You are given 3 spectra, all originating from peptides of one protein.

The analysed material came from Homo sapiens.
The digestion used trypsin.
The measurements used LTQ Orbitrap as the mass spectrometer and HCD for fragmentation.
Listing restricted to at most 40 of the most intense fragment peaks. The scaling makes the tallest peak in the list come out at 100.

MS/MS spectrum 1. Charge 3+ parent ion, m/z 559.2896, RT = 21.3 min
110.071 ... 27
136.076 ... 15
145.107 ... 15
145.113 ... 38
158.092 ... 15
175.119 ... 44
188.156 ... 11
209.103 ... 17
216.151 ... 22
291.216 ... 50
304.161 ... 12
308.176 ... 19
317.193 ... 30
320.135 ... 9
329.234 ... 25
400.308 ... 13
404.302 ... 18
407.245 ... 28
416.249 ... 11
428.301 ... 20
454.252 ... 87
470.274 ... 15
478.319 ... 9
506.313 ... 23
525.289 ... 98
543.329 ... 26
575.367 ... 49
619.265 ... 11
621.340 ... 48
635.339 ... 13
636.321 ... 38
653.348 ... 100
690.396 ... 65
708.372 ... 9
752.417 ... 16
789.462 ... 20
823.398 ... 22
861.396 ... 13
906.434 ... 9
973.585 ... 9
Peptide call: (itraq4)-YVVDSDTVQAHAAR 0.99
Annotated peaks:
ion	m/z
H immonium	110.071
Y immonium	136.076
y1-NH3	158.092
y1	175.119
internal AH	209.103
b1	308.176
y3	317.193
b2	407.245
y4	454.252
a3	478.319
b3	506.313
y5	525.289
b4	621.340
y6-NH3	636.321
y6	653.348
b5	708.372
y7	752.417
b6	823.398
b7-H2O	906.434

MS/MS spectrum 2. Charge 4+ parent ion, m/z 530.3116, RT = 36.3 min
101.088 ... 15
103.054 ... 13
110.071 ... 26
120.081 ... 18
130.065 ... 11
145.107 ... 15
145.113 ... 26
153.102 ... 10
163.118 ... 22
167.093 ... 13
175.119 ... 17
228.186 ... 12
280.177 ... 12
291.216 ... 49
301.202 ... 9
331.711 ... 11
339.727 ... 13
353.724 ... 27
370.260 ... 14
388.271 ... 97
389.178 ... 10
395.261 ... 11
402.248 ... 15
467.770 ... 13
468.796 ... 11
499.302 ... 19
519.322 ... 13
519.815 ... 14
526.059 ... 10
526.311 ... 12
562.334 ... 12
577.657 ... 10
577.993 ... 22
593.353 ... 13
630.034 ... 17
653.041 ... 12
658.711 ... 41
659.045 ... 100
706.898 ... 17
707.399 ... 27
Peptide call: (itraq4)-STTK(itraq4)PMFTFK(itraq4)EPK(itraq4) 0.99
Annotated peaks:
ion	m/z
F immonium	120.081
y1	291.216
b4^2+	353.724
y2-H2O	370.260
y2	388.271
y4^2+	395.261
b5^2+	402.248
b6^2+	467.770
y5^2+	468.796
y3-H2O	499.302
y6^2+	519.322
precursor-NH3^4+	526.059
precursor-NH3^4+ iso1	526.311
y10^3+	562.334
b11^3+	577.657
y9^2+	706.898
y9^2+ iso1	707.399

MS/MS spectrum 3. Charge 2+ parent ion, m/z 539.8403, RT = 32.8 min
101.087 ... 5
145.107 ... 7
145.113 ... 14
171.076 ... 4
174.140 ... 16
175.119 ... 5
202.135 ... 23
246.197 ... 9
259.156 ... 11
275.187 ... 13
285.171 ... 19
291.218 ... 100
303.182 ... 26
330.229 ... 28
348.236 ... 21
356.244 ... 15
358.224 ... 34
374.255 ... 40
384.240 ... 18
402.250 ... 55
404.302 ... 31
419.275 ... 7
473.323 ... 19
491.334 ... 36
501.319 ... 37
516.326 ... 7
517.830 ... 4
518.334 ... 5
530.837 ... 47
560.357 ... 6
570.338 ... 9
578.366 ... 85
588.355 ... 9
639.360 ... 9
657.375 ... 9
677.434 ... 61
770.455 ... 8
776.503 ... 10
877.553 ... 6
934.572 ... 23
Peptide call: (itraq4)-GTVVSSIK(itraq4) 0.99
Annotated peaks:
ion	m/z
a1	174.140
b1	202.135
a2	275.187
b2-H2O	285.171
y1	291.218
b2	303.182
a3	374.255
b3-H2O	384.240
b3	402.250
y2	404.302
y3-H2O	473.323
y3	491.334
b4	501.319
precursor-H2O^2+	530.837
y4-H2O	560.357
b5-H2O	570.338
y4	578.366
b5	588.355
b6-H2O	657.375
y5	677.434
b7-H2O	770.455
y6	776.503
y7	877.553

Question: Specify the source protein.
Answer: Synaptopodin-2 (SYNPO2, Q9UMS6).

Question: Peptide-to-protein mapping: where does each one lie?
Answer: STTKPMFTFKEPK (691-703), GTVVSSIK (800-807), YVVDSDTVQAHAAR (886-899).

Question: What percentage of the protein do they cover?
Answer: Coverage 3% (35/1093 residues).